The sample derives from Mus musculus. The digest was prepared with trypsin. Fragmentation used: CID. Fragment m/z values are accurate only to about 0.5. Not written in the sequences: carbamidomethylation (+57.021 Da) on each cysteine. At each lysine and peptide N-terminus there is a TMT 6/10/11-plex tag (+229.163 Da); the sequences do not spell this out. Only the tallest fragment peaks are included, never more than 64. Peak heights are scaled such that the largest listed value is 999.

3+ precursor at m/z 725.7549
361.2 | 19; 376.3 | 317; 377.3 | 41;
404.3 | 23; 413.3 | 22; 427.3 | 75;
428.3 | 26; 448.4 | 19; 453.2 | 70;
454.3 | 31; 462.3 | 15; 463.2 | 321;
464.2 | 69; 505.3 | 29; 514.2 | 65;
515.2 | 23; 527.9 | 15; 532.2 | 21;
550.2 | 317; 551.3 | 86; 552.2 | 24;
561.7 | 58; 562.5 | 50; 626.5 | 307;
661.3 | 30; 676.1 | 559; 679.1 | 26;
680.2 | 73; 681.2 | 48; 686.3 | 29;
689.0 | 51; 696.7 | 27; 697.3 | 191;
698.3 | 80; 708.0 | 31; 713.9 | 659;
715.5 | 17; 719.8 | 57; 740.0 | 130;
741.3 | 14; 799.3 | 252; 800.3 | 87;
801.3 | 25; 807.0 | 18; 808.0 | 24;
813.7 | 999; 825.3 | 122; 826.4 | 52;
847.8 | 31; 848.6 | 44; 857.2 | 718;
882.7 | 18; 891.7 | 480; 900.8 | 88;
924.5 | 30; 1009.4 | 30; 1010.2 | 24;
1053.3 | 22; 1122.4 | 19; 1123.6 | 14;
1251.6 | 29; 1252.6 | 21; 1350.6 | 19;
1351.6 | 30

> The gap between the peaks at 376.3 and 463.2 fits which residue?
Peak-to-peak difference 86.9; matches serine (S), residue mass 87.0.

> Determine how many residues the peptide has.
Its length is 15 residues.

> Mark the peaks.
ion	m/z
y1	376.3
y2	463.2
y3	550.2
y4	697.3
y5	825.3
y5++	413.3
y6	924.5
y10++	689.0
b1	361.2
b4	686.3
b5	799.3
b7	1009.4
b7++	505.3
b8++	561.7
b9	1251.6
b9++	626.5
b10++	676.1
b11++	740.0
b12++	813.7
b13++	857.2
b14++	900.8
y3-H2O	532.2
b13-H2O++	847.8
b14-H2O++	891.7
y1 13C	377.3
y2 13C	464.2
y3 13C	551.3
y4 13C	698.3
b5 13C	800.3
y5 13C	826.4
b7 13C	1010.2
b9 13C	1252.6

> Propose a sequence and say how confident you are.
* MPEVIPILEVQFSSK, 99%

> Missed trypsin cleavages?
No.

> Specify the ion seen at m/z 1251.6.
The annotation at m/z 1251.6 is b9, which stands for the first 9 residues (MPEVIPILE), charge 1+.